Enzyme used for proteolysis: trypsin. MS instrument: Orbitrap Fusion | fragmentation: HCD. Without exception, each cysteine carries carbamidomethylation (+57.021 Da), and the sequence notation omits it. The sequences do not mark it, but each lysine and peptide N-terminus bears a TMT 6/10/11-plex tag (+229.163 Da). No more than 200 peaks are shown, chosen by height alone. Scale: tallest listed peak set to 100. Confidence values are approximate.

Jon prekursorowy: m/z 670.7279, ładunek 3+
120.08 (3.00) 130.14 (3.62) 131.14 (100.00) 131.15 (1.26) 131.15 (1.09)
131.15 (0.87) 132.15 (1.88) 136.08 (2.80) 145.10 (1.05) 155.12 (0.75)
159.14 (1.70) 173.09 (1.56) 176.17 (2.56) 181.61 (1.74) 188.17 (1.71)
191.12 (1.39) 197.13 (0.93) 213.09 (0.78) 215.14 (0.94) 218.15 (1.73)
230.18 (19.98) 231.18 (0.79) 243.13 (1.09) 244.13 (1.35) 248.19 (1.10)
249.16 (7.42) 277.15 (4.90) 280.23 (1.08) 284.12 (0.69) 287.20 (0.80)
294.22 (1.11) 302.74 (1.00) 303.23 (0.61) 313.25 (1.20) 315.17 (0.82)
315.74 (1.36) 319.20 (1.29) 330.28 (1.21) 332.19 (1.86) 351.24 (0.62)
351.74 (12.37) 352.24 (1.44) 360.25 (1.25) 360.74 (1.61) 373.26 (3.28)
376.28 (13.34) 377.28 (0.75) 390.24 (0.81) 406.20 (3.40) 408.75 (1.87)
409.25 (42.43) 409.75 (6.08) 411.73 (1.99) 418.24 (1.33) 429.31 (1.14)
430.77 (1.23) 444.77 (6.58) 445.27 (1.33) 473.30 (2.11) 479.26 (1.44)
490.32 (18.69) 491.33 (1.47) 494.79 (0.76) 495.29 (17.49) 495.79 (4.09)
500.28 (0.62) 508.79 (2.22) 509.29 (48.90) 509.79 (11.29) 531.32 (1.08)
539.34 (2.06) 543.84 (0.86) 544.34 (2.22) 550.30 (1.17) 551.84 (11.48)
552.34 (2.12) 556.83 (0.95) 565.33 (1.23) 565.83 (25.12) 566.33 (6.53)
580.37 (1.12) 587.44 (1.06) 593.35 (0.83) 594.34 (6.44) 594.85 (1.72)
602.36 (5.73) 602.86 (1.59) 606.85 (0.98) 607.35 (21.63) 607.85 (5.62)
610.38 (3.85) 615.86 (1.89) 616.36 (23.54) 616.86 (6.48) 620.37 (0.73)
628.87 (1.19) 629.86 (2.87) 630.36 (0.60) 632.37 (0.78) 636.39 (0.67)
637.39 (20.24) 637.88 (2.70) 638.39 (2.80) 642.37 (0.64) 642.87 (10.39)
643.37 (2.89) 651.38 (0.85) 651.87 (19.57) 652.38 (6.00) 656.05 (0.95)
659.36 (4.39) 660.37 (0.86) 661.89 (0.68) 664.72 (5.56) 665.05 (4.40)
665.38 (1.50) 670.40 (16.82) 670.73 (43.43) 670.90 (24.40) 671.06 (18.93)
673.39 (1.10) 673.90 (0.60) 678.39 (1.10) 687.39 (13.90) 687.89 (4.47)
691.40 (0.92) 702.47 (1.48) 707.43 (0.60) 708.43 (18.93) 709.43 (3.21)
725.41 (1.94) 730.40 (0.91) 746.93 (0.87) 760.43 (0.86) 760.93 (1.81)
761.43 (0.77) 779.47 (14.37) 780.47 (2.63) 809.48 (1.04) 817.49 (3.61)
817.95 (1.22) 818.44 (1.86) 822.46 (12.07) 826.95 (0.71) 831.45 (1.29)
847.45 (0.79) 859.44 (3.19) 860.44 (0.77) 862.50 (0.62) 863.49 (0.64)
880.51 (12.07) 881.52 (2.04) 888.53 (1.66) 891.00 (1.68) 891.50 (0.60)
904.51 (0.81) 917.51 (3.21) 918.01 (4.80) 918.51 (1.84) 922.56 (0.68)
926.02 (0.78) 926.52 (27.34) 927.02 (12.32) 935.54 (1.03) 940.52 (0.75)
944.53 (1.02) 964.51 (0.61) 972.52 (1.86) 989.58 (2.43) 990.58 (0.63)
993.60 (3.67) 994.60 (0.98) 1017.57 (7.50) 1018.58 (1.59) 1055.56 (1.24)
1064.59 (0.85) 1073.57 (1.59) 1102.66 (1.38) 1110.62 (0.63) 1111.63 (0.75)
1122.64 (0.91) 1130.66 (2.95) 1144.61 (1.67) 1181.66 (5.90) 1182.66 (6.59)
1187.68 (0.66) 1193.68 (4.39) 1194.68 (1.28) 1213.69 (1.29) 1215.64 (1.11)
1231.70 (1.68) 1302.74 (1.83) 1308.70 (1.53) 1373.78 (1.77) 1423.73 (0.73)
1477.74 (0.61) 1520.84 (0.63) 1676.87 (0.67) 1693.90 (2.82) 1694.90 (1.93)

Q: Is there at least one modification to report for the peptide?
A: None.

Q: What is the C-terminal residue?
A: That is lysine (K).

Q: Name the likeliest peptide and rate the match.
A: KDDAELTAAFNK [99%]

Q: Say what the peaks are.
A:
120.08  Imm-F
130.14  tag reporter
131.14  tag reporter
131.15  tag reporter
131.15  tag reporter
131.15  tag reporter
145.10  int(TA-CO)
173.09  int(TA)
197.13  int(LT-H2O)
215.14  int(LT)
294.22  b1++
319.20  y3++
351.74  b2++
352.24  b2++ isotope
376.28  y1
377.28  y1 isotope
390.24  y5++
409.25  b3++
409.75  b3++ isotope
444.77  b4++
445.27  b4++ isotope
473.30  y2-NH3
490.32  y2
491.33  y2 isotope
500.28  b5-H2O++
509.29  b5++
509.79  b5++ isotope
556.83  b6-H2O++
565.83  b6++
566.33  b6++ isotope
587.44  b1
607.35  b7-H2O++
607.85  b7-H2O++ isotope
616.36  b7++
616.86  b7++ isotope
620.37  y3-NH3
637.39  y3
638.39  y3 isotope
642.87  b8-H2O++
643.37  b8-H2O++ isotope
651.87  b8++
652.38  b8++ isotope
664.72  prec-H2O+++
665.05  prec-H2O+++ isotope
665.38  prec-H2O+++ 2nd isotope
670.73  prec+++
671.06  prec+++ isotope
678.39  b9-H2O++
687.39  b9++
687.89  b9++ isotope
691.40  y4-NH3
702.47  b2
708.43  y4
709.43  y4 isotope
760.93  b10++
761.43  b10++ isotope
779.47  y5
780.47  y5 isotope
817.49  b3
817.95  b11++
818.44  b11++ isotope
862.50  y6-H2O
863.49  y6-NH3
880.51  y6
881.52  y6 isotope
888.53  b4
989.58  a5
990.58  a5 isotope
993.60  y7
994.60  y7 isotope
1017.57  b5
1018.58  b5 isotope
1102.66  a6
1122.64  y8
1130.66  b6
1193.68  y9
1194.68  y9 isotope
1213.69  b7-H2O
1231.70  b7
1302.74  b8
1308.70  y10
1373.78  b9
1423.73  y11
1520.84  b10
Likely interfering peptide: GMLTQGFK, charge 2, m/z 670.40; its peaks: b2 418.24, b3 531.32, y3 580.37, b4 632.37, b5 760.43, y5 809.48, y6 922.56, b7 964.51